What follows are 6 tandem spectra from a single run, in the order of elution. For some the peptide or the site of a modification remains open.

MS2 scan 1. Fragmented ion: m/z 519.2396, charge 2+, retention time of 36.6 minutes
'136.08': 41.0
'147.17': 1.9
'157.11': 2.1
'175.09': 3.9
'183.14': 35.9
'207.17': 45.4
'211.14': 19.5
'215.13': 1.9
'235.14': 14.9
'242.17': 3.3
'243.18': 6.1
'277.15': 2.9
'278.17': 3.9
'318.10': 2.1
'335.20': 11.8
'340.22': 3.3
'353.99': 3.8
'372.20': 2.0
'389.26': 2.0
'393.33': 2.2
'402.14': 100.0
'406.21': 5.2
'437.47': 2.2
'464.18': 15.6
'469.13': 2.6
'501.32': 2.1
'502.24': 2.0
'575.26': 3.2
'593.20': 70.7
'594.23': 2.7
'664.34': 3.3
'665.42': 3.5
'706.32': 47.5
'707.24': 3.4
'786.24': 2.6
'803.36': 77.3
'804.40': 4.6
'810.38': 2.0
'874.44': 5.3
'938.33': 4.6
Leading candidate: YAPLEEC(+57.02)R
P(correct): 99%
Mods: carbamidomethylation on C7
Precursor error: -0.1 ppm
Protein's organism: Salmonella phage
Precursor neutral mass: 1036.465 Da
Order not shown by the fragments: none
Identified fragments:
* 402.14 = y6²⁺
* 803.36 = y6
* 593.20 = y4
* 706.32 = y5
* 207.17 = a2
* 464.18 = y3
* 235.14 = b2
* 335.20 = y2
* 874.44 = y7
* 804.40 = y6 isotope
* 175.09 = y1
* 707.24 = y5 isotope
* 575.26 = y4-H2O
* 594.23 = y4 isotope
* 318.10 = y2-NH3
* 157.11 = y1-H2O

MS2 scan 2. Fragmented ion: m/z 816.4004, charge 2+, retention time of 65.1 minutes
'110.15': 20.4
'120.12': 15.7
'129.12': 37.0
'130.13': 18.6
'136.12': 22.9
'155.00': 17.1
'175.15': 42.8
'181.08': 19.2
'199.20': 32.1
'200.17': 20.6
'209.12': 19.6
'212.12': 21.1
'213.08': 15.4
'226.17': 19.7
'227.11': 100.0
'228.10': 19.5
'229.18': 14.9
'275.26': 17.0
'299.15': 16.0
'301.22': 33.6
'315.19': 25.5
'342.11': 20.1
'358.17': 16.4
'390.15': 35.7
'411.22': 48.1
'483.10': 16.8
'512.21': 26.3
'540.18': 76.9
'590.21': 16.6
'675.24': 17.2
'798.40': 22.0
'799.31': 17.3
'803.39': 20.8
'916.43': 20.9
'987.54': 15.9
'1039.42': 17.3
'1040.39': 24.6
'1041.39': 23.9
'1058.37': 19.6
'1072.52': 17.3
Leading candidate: ATAQSDAALQQWWR
P(correct): 90%
Mods: none
Precursor error: +0.6 ppm
Precursor neutral mass: 1630.786 Da
Order not shown by the fragments: A1-D6, Q11-W13
Identified fragments:
* 175.15 = y1
* 916.43 = y6
* 803.39 = y5
* 226.17 = b3-H2O
* 1058.37 = y8
* 675.24 = y4
* 155.00 = b2-H2O
* 987.54 = y7

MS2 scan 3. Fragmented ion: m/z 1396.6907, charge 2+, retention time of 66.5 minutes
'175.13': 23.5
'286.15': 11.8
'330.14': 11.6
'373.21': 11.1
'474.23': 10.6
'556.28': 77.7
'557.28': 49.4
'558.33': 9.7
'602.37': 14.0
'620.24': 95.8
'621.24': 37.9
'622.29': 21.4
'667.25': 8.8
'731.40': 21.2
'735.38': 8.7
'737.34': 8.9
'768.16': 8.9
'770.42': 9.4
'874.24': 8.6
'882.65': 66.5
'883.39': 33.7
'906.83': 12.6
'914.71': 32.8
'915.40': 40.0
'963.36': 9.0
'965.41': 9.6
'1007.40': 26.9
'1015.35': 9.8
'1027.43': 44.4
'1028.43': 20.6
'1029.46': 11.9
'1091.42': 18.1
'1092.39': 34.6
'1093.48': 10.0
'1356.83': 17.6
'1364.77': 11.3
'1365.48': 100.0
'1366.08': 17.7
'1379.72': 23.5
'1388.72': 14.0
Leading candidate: VMGFIGGTSDRPAPISDKEVDAIM(+15.99)NR
P(correct): 90%
Mods: oxidation on M24
Precursor error: +1.3 ppm
Precursor neutral mass: 2791.367 Da
Order not shown by the fragments: V1-T8, S9-D10, R11-D17, E19-V20, A22-N25
Identified fragments:
* 620.24 = y5
* 915.40 = b18²⁺
* 621.24 = y5 isotope
* 914.71 = y16²⁺
* 175.13 = y1
* 1091.42 = y9
* 602.37 = y5-H2O
* 1015.35 = y18²⁺
* 965.41 = b10
* 963.36 = y8
* 735.38 = y6

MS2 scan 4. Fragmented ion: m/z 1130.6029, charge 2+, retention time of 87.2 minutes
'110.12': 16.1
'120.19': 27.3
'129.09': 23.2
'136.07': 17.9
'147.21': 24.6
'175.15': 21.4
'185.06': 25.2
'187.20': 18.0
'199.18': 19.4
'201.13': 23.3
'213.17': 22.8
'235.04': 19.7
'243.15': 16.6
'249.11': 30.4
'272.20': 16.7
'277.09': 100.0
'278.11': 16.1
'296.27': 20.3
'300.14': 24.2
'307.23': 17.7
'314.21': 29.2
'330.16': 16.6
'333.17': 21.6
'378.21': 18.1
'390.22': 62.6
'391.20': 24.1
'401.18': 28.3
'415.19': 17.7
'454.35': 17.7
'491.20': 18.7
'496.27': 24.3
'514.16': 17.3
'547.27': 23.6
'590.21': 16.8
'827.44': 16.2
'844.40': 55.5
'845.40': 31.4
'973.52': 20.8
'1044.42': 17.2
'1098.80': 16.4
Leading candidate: FEIVTPSESILAEPTVSVVDK
P(correct): 90%
Mods: none
Precursor error: +1.2 ppm
Precursor neutral mass: 2259.191 Da
Order not shown by the fragments: F1-E2, V4-T5, P6-L11, P14-V16, S17-D20
Identified fragments:
* 277.09 = b2
* 390.22 = b3
* 844.40 = y8
* 845.40 = y8 isotope
* 249.11 = a2
* 147.21 = y1
* 547.27 = y5
* 129.09 = y1-H2O
* 973.52 = y9
* 1044.42 = y10
* 590.21 = b5
* 827.44 = y8-NH3

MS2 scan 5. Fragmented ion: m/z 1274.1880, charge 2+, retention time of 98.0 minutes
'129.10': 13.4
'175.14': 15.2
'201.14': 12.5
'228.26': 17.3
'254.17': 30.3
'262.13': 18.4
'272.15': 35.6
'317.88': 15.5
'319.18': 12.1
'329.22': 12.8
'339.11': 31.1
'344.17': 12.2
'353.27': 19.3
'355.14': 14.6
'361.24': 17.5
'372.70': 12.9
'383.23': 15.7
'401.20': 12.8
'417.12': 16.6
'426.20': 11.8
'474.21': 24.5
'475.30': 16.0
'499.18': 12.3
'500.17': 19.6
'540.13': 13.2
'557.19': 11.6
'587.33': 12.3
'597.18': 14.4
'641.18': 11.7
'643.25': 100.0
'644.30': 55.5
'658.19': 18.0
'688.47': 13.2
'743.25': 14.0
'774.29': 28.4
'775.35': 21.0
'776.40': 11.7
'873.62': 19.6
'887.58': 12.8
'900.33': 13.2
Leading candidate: GITVQPIQSTISEETFQTLLVSR
P(correct): 90%
Mods: none
Precursor error: +0.9 ppm
Precursor neutral mass: 2546.361 Da
Order not shown by the fragments: G1-T3, V4-Q5, P6-Q17
Identified fragments:
* 272.15 = b3
* 254.17 = b3-H2O
* 474.21 = y4
* 353.27 = b4-H2O
* 262.13 = y2
* 361.24 = y3
* 175.14 = y1
* 688.47 = y6
* 499.18 = b5
* 587.33 = y5
* 344.17 = y3-NH3

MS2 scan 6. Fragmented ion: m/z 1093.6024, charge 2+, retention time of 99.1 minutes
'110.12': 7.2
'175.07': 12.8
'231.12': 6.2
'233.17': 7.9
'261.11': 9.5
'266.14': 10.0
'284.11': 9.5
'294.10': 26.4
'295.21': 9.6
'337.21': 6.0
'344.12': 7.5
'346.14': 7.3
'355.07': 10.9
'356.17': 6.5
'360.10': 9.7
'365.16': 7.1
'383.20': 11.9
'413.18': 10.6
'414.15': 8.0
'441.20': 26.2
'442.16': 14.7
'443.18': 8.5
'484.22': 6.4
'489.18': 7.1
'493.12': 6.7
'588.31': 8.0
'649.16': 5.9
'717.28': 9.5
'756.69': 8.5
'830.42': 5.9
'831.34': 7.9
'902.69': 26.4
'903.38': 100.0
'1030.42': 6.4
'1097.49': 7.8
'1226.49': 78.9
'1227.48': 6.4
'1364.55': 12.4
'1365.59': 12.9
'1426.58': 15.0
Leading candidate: (-17.03)-QATVPPVFPVAGLAEHTISLR
P(correct): 60%
Precursor neutral mass: 2185.190 Da
Identified fragments:
* 903.38 = b9-NH3
* 902.69 = y17²⁺
* 175.07 = y1
* 383.20 = b4
* 355.07 = a4
* 266.14 = b3-H2O
* 284.11 = b3
* 110.12 = immonium H
* 365.16 = b4-H2O

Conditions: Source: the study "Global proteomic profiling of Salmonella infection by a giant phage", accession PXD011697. The sample originates from Salmonella phage SPN3US. Proteins were subjected to digestion with trypsin. Analysis was carried out on Orbitrap Fusion Lumos. Fragment tolerance: 0.5 m/z.